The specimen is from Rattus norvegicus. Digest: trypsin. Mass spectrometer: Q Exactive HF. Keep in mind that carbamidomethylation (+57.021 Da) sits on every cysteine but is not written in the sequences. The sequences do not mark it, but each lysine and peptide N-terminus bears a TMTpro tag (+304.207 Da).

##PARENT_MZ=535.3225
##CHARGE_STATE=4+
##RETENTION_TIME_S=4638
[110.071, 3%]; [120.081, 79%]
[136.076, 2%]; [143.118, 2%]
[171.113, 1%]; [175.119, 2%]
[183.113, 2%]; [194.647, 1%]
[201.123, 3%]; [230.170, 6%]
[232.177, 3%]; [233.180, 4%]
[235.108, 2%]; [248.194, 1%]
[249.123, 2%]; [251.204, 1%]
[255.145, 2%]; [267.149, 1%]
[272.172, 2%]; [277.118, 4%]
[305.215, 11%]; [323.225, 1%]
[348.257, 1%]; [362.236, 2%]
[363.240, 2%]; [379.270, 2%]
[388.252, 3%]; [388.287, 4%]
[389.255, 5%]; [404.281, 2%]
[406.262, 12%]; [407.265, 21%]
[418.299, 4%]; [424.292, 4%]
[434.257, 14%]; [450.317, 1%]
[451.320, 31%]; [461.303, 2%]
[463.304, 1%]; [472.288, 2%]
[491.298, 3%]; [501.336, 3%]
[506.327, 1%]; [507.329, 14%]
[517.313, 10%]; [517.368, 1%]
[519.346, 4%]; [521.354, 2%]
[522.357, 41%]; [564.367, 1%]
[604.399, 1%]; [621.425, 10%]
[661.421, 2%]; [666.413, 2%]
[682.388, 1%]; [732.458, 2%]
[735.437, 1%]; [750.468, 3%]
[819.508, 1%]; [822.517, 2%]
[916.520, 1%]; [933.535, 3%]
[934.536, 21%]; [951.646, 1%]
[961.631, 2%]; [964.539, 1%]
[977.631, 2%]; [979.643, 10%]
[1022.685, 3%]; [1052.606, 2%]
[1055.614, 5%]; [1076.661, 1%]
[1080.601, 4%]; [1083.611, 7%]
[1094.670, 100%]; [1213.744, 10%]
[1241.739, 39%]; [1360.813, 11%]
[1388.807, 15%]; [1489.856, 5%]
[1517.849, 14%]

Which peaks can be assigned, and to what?
imm. F at 120.081, int. VA-CO at 143.118, int. VA at 171.113, int. FE-CO at 249.123, int. FE at 277.118, cleaved tag at 305.215, a1 at 406.262, b1 at 434.257, y1 at 451.320, a2 at 519.346, y2 at 522.357, y3-NH3 at 604.399, y3 at 621.425, int. IKD at 661.421, y4-H2O at 732.458, y4 at 750.468, a3 at 951.646, b3-H2O at 961.631, b3 at 979.643, b4-H2O at 1076.661, b4 at 1094.670, a5 at 1213.744, b5 at 1241.739, a6 at 1360.813, b6 at 1388.807, a7 at 1489.856, b7 at 1517.849

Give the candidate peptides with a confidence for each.
EIKDFFEVAK
Chance of being right: 0.99
Competing matches: none in contention

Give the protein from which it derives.
Exocyst complex component 1 (Exoc1, A0A8I5ZLJ5), residues 446 to 455; the same sequence is also encoded elsewhere (other genes: 1).

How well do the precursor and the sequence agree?
The calculated m/z equals 535.3224; accordingly, the error equals +0.2 ppm.

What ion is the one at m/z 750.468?
Ion y4 is the peak at m/z 750.468: the last 4 residues (EVAK), charge 1+.

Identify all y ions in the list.
y1, y2, y3 and y4.